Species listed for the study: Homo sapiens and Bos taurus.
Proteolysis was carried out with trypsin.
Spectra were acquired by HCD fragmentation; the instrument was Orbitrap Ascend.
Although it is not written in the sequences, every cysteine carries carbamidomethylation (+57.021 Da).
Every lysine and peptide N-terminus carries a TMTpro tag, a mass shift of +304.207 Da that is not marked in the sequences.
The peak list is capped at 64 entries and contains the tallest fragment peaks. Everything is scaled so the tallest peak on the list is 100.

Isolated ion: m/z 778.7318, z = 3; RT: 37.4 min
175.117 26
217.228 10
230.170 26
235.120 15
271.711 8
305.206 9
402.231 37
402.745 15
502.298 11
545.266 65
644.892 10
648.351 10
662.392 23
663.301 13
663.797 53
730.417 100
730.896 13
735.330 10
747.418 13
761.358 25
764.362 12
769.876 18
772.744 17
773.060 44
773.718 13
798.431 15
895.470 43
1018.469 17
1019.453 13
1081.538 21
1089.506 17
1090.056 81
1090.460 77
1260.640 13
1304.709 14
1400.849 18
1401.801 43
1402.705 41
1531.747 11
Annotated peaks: 175.117 [y1 +R], 545.266 [y5], 761.358 [y7 +TD], 1018.469 [y10 +GSL], 1531.747 [y16], 402.231 [b4²⁺], 502.298 [b6²⁺ +LS], 730.896 [b12²⁺], 895.470 [b15²⁺ +LTD], 772.744 [p-H2O³⁺], 773.060 [p-NH3³⁺]
Peptide: RVQDLSAGGQGSLTDSGPER - 90%
Modifications: only the fixed ones | Calculated mass: 2333.1896 Da | Share of listed intensity explained: 30% | Backbone bonds with an ion: 7 of 19 | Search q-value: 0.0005 | Protein: Alpha-taxilin (TXLNA, P40222) | Position in protein: 484-503